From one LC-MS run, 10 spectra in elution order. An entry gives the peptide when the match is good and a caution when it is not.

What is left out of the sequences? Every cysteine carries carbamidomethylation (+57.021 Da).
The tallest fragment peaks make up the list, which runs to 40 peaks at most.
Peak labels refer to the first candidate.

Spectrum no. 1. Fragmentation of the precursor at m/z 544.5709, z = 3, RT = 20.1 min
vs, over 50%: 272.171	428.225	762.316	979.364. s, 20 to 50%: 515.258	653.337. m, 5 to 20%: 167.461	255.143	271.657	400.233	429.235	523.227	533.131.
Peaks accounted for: {"y2-NH3": 255.143, "y2": 272.171, "a4": 400.233, "b4": 428.225, "y4": 515.258, "b6": 653.337, "y6": 762.316, "y8": 979.364}
Leading candidate: RAEAPQGCSCENPR, probability 90%
Modifications: only the fixed ones

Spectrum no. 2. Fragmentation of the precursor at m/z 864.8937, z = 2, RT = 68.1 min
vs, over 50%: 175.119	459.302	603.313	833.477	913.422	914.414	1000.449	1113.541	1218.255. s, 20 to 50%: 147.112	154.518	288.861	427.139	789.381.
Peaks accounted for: {"y1": 175.119, "b10": 913.422, "y8": 1000.449, "y9": 1113.541}
Leading candidate: APSDTGSLSPPWDQDR, probability 90%
Modifications: none

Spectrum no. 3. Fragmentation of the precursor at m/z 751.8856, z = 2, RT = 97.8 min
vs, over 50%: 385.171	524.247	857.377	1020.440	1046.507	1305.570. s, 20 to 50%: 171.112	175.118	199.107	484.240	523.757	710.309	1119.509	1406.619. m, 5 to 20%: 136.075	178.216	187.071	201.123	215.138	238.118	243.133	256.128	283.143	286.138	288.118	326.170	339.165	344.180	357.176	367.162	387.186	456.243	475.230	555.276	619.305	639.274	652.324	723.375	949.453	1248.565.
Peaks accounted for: {"y1": 175.118, "a2": 215.138, "b2": 243.133, "b3-H2O": 326.170, "b3": 344.180, "y7++": 475.230, "y8++": 523.757, "y7": 949.453, "y8": 1046.507}
Leading candidate: IETLPPELFQCR, probability 99%
Modifications: only the fixed ones

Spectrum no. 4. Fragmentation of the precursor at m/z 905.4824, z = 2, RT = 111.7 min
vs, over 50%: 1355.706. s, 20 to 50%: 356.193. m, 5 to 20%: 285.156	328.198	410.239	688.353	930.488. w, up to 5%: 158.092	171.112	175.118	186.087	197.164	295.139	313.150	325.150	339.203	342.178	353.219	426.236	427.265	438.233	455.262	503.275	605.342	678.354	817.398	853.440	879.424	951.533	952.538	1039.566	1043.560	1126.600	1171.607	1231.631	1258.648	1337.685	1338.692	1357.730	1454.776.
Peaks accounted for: {"y1-NH3": 158.092, "y1": 175.118, "y15-NH3++": 853.440, "b9": 930.488, "b10": 1043.560, "y10": 1171.607}
Leading candidate: SRPLANGHPILNNNHR, probability 20% / RTLSDPPSPLPHGPPNK, probability 20%

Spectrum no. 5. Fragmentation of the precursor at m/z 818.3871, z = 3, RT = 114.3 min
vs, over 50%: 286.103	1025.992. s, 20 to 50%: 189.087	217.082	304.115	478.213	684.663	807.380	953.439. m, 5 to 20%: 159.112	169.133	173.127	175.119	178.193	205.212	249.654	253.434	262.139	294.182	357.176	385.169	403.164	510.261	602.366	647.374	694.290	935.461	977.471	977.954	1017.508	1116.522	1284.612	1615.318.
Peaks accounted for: {"a2": 189.087, "b2": 217.082, "y2": 262.139, "b3-H2O": 286.103, "int VPP": 294.182, "b3": 304.115, "b4-H2O": 385.169, "int TDW": 403.164, "y4": 478.213, "y6": 694.290, "y7": 807.380, "y8": 935.461, "y16++": 977.471, "y17++": 1025.992, "y10": 1284.612}
Leading candidate: SESVPPVTDWAWYKITDSEDK, probability 99%
Modifications: none

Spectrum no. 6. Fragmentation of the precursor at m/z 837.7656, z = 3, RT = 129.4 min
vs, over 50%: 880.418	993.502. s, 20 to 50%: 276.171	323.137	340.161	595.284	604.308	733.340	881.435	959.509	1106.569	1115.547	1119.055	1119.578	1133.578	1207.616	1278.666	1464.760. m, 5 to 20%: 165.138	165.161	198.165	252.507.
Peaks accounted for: {"b2": 276.171, "int PNQ": 340.161, "b5": 595.284, "y5": 604.308, "y6": 733.340, "y7": 880.418, "y8": 993.502, "y9": 1106.569, "y10": 1207.616, "y11": 1278.666, "y13": 1464.760}
Leading candidate: FKGFDPNQLSVATLLFEGDREK, probability 90%
Modifications: none

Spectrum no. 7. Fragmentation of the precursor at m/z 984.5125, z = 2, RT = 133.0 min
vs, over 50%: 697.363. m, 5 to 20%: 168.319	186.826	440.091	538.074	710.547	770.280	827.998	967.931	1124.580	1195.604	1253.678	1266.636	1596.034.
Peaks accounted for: {"y6": 697.363, "y10": 1124.580, "y11": 1195.604, "y12": 1266.636}
Leading candidate: AALEGFLAALQADPPQAER, probability 60%

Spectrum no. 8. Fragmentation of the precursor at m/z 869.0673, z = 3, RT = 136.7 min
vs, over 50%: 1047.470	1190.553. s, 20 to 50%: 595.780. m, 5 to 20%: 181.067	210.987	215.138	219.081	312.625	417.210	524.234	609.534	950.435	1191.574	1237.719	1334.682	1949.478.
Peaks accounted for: {"y9++": 524.234, "y8": 950.435, "y9": 1047.470}
Leading candidate: ALIGEMGMTFSSAYVPSALCCPSR, probability 60%

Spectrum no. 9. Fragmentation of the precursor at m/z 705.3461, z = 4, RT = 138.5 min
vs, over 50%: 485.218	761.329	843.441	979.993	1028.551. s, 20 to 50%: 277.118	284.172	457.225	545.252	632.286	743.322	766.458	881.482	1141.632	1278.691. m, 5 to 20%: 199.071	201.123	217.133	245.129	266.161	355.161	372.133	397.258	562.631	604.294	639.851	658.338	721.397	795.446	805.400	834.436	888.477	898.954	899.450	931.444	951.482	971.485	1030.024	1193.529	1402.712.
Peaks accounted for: {"int PF-CO": 217.133, "int PF": 245.129, "y2-H2O": 266.161, "int FE": 277.118, "y2": 284.172, "b4": 372.133, "y3": 397.258, "a5": 457.225, "b5": 485.218, "int PFYH": 545.252, "y14+++": 562.631, "a6": 604.294, "b6": 632.286, "y11++": 639.851, "int PFYHL": 658.338, "b7-H2O": 743.322, "b7": 761.329, "y7": 766.458, "int PFYHLF": 805.400, "y14-H2O++": 834.436, "y14++": 843.441, "y8": 881.482, "y15-H2O++": 898.954, "y15-NH3++": 899.450, "y16++": 951.482, "y17-NH3++": 971.485, "y17++": 979.993, "y9": 1028.551, "y10": 1141.632, "y11": 1278.691}
Leading candidate: CGPGLFEVGSEPFYHLFDGQALLHK, probability 99%
Modifications: only the fixed ones

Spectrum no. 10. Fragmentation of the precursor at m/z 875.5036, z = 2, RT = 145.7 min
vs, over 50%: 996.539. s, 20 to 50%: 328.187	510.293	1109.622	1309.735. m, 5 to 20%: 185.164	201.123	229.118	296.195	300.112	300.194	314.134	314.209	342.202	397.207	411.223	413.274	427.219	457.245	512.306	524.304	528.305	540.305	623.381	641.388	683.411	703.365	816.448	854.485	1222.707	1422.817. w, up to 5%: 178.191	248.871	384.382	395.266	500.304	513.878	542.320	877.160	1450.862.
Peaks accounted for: {"a2": 201.123, "b2": 229.118, "int LSL-H2O": 296.195, "a3": 300.194, "int PTD": 314.134, "int LSL": 314.209, "b3": 328.187, "int DLL": 342.202, "int VLSL": 413.274, "int IPTD": 427.219, "y3": 457.245, "a5": 500.304, "b5-H2O": 510.293, "b5": 528.305, "int PTDLL": 540.305, "b6-H2O": 623.381, "b6": 641.388, "y5": 683.411, "int PTDLLY": 703.365, "y8": 996.539, "y9": 1109.622, "y10": 1222.707, "y11": 1309.735, "y12": 1422.817}
Leading candidate: LDVLSLIPTDLLYFK, probability 99%
Modifications: none

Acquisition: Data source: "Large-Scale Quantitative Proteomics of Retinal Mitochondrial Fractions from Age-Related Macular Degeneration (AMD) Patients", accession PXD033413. The material is from Homo sapiens. Sample conditions: material: retinal pigment epithelium, organelle-enriched fraction; clinical group: early AMD (Minnesota Grading System stage 2). Digested with trypsin. Acquisition instrument: Orbitrap Fusion Lumos.